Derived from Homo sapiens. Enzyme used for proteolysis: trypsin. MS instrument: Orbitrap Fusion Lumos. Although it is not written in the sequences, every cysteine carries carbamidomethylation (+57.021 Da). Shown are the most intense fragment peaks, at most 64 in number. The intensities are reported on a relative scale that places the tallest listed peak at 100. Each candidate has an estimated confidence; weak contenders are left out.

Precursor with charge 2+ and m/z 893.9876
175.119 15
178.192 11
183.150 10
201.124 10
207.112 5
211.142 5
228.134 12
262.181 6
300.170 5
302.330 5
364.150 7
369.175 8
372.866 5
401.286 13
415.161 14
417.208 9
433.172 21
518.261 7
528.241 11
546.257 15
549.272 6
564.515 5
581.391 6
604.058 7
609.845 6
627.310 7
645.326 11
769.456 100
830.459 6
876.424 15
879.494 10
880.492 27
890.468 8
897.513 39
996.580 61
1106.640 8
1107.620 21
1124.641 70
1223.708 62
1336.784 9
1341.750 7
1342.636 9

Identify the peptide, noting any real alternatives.
ESFSLVQVQPGVDIIR (0.99)

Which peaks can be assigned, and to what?
175.119 y(1), 201.124 internal-SL, 228.134 internal-VQ, 364.150 b(3), 369.175 internal-PGVD, 401.286 y(3), 433.172 b(4)-H2O, 546.257 b(5)-H2O, 645.326 b(6)-H2O, 769.456 y(7), 880.492 y(8)-NH3, 890.468 b(8), 897.513 y(8), 996.580 y(9), 1106.640 y(10)-H2O, 1107.620 y(10)-NH3, 1124.641 y(10), 1223.708 y(11), 1336.784 y(12)

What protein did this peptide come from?
Large proline-rich protein BAG6 (BAG6, P46379), residues 821 to 836.

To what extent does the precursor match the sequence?
From the calculated m/z, 893.9885, an error of -1.0 ppm follows.